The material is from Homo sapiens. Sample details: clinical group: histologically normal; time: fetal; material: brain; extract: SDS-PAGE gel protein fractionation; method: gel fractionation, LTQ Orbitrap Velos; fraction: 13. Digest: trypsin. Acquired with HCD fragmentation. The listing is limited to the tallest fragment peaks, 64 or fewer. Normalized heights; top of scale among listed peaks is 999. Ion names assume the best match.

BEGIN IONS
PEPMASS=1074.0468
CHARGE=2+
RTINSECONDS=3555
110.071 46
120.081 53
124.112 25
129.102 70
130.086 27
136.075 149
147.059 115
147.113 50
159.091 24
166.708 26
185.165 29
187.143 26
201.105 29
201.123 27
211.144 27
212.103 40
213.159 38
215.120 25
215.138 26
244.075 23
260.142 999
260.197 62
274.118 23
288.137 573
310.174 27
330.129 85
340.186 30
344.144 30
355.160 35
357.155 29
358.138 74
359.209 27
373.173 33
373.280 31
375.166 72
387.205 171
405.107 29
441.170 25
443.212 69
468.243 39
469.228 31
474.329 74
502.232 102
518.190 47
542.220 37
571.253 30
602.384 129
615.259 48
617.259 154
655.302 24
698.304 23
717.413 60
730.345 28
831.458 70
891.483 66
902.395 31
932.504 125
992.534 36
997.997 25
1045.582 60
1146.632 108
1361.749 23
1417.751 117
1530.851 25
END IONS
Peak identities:
147.113 y1+
260.197 y2+
373.280 y3+
474.329 y4+
602.384 y6+
717.413 y7+
831.458 y8+
932.504 y9+
1045.582 y10+
1146.632 y11+
1417.751 y14+
1530.851 y15+
288.137 b2+
387.205 b3+
502.232 b4+
617.259 b5+
730.345 b6+
902.395 b8+
129.102 y1-H2O+
130.086 y1-NH3+
147.059 a1+
260.142 a2+
359.209 a3+
185.165 int. LV-CO
187.143 int. TI-CO
201.123 int. VT
213.159 int. LV
215.138 int. TI
330.129 int. VDD
344.144 int. DDI
358.138 int. NDGA
373.173 int. GDVT
443.212 int. LVDD
Peptide call: [Carbamyl]-MLVDDIGDVTITNDGATILK (99%)
Modified residues: carbamylation on the N-terminus
Explained intensity: 76%
Backbone bonds with an ion: 16 of 19
From protein: T-complex protein 1 subunit alpha (TCP1, P17987)
Residues: 44-63
Measured neutral mass: 2146.079 Da